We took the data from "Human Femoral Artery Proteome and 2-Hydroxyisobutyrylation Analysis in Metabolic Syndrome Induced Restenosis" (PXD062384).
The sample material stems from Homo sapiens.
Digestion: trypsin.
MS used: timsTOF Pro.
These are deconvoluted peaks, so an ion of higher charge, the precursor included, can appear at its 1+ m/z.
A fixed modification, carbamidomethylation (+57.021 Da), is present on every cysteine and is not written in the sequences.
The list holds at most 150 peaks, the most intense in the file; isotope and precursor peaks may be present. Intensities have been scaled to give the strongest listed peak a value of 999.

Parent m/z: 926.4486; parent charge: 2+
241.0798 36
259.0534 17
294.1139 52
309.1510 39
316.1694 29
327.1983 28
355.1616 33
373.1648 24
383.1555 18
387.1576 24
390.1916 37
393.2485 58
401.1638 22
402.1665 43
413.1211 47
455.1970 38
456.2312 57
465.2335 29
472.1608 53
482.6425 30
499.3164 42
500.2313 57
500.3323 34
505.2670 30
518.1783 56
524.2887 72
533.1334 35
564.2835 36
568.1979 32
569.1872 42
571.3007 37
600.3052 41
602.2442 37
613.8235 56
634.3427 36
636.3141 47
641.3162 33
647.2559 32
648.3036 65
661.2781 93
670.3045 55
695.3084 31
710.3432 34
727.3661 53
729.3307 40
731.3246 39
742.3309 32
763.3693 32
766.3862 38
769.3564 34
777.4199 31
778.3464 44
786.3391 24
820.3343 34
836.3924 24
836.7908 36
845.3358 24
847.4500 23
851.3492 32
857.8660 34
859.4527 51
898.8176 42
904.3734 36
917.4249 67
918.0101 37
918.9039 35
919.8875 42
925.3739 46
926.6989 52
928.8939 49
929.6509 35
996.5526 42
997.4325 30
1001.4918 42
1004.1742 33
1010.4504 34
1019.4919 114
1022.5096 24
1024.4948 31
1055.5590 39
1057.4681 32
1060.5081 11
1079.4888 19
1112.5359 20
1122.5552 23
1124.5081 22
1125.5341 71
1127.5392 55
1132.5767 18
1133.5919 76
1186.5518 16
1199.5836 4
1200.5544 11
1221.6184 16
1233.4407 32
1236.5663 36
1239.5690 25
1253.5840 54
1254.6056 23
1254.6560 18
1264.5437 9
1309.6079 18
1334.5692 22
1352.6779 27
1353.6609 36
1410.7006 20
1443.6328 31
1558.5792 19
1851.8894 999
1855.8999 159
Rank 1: VN[+0.9840]GEVVQSGNTNQMVFK, probability 85%
Chemical formula: C78H126N22O28S
Precursor mass error: -0.3 ppm
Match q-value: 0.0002
Source protein: Oxaloacetate tautomerase FAHD2A, mitochondrial (FAHD2A, Q96GK7)
Protein positions: 239-255
Order not fixed by the main ion series: V1-E4, S8-T11, V15-K17
Assigned peaks:
383.1555 b4-H2O
393.2485 y3
401.1638 b4
500.2313 b5
524.2887 y4
710.3432 b7-NH3
727.3661 b7
766.3862 y6
917.4249 prec-H2O++
1125.5341 y10
1200.5544 b12
1236.5663 y11-NH3
1253.5840 y11
1352.6779 y12
1851.8894 prec